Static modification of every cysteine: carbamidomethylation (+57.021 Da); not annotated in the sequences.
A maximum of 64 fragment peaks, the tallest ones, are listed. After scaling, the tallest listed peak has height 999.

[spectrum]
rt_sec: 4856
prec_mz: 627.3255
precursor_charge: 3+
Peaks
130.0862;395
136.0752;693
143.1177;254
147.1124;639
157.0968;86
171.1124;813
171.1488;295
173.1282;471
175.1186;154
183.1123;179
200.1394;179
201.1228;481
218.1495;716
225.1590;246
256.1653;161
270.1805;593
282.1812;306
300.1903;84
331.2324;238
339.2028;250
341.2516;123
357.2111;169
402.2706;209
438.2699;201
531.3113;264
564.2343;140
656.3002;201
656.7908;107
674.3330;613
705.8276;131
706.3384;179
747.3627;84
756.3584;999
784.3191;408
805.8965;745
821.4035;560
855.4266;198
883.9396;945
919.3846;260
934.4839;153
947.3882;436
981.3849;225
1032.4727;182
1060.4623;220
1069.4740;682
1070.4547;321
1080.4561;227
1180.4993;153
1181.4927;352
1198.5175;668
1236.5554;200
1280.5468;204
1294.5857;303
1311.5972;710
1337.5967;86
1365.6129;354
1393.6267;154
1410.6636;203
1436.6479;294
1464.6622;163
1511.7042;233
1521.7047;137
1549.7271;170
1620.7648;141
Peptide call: IGVVTVLEGENTDEALAK + a sodium ion in place of a proton (+21.982 Da) (site open) (prob. 0.90)
Protein: Elongation factor Ts (tsf, A0A4Y5R3F1); Residues: 163-180; Protein's organism: Streptococcus mutans
Annotation: [(130.0862, "y(1)-NH3"), (143.1177, "a(2)"), (147.1124, "y(1)"), (157.0968, "int. GV"), (171.1124, "b(2)"), (200.1394, "y(2)-H2O"), (201.1228, "y(2)-NH3"), (218.1495, "y(2)"), (256.1653, "int. GVV"), (270.1805, "b(3)"), (282.1812, "int. VVT-H2O"), (300.1903, "int. VVT"), (331.2324, "y(3)"), (357.2111, "int. GVVT"), (402.2706, "y(4)"), (531.3113, "y(5)"), (656.3002, "y(12)++"), (705.8276, "y(13)++"), (747.3627, "y(14)-H2O++"), (756.3584, "y(14)++"), (805.8965, "y(15)++"), (855.4266, "y(16)++"), (883.9396, "y(17)++"), (1069.4740, "y(10)"), (1180.4993, "y(11)-H2O"), (1181.4927, "y(11)-NH3"), (1198.5175, "y(11)"), (1294.5857, "y(12)-NH3"), (1311.5972, "y(12)"), (1393.6267, "y(13)-NH3"), (1410.6636, "y(13)"), (1511.7042, "y(14)"), (1549.7271, "b(15)")]

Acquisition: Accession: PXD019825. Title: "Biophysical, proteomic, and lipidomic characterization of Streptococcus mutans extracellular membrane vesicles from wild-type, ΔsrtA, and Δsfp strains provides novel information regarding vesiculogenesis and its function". Material from Streptococcus mutans serotype C was analysed. Sample conditions: material: cytoplasmic membrane; medium: Terleckyj defined medium; genotype: srtA deletion. Digest: trypsin. Run on Q Exactive HF.